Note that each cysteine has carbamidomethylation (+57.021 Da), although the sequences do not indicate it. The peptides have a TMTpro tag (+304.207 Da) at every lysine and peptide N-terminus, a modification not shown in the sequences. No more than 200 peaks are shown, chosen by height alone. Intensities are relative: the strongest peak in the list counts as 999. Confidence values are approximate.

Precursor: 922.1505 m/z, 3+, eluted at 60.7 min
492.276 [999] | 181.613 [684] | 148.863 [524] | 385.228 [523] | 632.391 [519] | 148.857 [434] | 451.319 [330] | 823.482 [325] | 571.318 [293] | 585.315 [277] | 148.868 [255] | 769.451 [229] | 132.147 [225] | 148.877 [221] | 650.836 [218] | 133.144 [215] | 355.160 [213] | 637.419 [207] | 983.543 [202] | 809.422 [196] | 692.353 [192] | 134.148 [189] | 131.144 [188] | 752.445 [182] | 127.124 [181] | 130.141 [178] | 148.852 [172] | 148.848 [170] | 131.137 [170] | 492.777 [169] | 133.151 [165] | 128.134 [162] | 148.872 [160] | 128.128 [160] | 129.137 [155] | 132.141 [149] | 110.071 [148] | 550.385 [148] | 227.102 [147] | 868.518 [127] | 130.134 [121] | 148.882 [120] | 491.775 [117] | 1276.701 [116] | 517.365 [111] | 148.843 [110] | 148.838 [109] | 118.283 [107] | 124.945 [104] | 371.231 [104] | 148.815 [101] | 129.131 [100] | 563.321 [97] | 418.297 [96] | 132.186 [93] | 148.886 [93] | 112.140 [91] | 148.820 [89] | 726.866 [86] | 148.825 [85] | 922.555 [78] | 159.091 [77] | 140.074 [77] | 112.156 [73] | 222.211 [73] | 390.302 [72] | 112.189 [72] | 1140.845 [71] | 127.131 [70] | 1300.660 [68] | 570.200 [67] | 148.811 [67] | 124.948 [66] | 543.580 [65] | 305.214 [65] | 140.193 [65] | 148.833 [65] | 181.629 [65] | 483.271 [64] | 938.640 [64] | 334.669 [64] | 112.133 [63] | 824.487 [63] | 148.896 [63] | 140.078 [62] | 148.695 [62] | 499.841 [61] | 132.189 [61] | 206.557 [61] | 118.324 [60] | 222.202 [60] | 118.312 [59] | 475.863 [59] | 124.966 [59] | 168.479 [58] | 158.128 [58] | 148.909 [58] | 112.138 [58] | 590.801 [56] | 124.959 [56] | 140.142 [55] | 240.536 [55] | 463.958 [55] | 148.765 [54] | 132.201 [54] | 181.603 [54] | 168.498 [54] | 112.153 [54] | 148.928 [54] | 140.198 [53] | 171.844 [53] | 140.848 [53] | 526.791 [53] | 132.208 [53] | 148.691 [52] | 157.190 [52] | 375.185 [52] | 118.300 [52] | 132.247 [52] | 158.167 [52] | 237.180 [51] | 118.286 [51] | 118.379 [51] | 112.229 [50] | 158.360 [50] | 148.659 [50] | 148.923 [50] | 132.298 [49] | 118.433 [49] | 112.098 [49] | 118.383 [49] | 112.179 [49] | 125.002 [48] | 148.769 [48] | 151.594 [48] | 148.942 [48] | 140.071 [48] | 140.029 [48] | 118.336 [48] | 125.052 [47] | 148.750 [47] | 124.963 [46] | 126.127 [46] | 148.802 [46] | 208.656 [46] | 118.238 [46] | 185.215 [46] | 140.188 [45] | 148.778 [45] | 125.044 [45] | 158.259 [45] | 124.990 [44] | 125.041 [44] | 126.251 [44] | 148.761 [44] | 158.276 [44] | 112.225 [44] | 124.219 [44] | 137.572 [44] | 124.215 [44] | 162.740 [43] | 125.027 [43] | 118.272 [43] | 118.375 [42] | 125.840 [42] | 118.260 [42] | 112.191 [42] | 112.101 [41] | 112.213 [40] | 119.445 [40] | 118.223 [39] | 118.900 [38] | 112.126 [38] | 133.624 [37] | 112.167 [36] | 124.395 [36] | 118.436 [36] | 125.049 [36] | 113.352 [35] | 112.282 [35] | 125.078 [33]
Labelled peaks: 451.319 -> y1, 550.385 -> y2, 637.419 -> y3, 752.445 -> y4, 823.482 -> y5, 1276.701 -> y9, 418.297 -> b1, 517.365 -> b2, 632.391 -> b3, 769.451 -> b4, 385.228 -> b4²⁺, 868.518 -> b5, 983.543 -> b6, 492.276 -> b6²⁺, 585.315 -> b7²⁺, 1300.660 -> b8, 650.836 -> b8²⁺, 483.271 -> b6-H2O²⁺, 692.353 -> b9-H2O²⁺, 390.302 -> a1, 355.160 -> internal PEQ, 110.071 -> immonium H, 159.091 -> immonium W, 305.214 -> cleaved tag, 126.127 -> reporter, 127.124 -> reporter, 127.131 -> reporter, 128.128 -> reporter, 128.134 -> reporter, 129.131 -> reporter, 129.137 -> reporter, 130.134 -> reporter, 130.141 -> reporter, 131.137 -> reporter, 131.144 -> reporter, 132.141 -> reporter, 132.147 -> reporter, 133.144 -> reporter, 133.151 -> reporter, 134.148 -> reporter, 492.777 -> b6²⁺ isotope, 824.487 -> y5 isotope
Candidate: IVDHVDWMTSPEQVADSVK (confidence 99%)
Modified residues: only the fixed ones; Chemical formula: C110[13C]14H196N26[15N]4O38S; Error: -3.7 ppm; Matched intensity: 44%; Bond coverage: 14 of 18; Protein: Sorting nexin-13 (SNX13, Q9Y5W8); Protein's organism: Homo sapiens; Observed mass: 2763.430 Da; Residues the ladder does not order: T9-S10, P11-V14

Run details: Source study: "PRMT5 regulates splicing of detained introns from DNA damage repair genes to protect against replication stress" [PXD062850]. The sample analysed here came from Homo sapiens. Sample details: material: Merkel cell carcinoma cells. Enzymatic digestion was performed using trypsin. Instrument = Orbitrap Eclipse; fragmentation = HCD.